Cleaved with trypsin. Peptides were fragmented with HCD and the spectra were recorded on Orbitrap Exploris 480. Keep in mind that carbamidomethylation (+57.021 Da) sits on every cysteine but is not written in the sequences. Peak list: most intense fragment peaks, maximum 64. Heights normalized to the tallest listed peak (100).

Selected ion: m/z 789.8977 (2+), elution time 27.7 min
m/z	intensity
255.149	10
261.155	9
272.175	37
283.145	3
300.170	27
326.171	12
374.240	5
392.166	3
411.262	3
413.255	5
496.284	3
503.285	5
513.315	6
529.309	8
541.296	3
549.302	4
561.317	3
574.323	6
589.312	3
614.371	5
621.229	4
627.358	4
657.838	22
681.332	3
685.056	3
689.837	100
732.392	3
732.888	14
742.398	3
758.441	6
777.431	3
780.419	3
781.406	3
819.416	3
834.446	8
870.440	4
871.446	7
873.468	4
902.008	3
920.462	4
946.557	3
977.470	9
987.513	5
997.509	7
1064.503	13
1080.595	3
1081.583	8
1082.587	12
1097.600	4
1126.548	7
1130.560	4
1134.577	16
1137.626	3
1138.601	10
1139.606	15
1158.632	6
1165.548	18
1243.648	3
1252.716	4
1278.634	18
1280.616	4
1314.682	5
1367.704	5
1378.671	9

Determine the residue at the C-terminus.
Lysine (K)

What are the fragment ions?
[(261.16, "y2+"), (374.24, "y3+"), (503.29, "y4+"), (574.32, "y5+"), (758.44, "y7+"), (873.47, "y8+"), (987.51, "y9+"), (1134.58, "y10+"), (1378.67, "y12+"), (689.84, "y12++"), (657.84, "y12-CH4SO++"), (681.33, "y12-NH3++"), (392.17, "int PM(ox)F")]

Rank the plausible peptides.
TVPM(ox)FNDALAELNK, high
Likely interfering peptide: TKGTGVISAEDAIEYGYTGPALR/3 at m/z 790.40, with y5+ 513.32, y7+ 777.43, y8+ 834.45, y9+ 997.51, y10+ 1126.55, b13+ 1243.65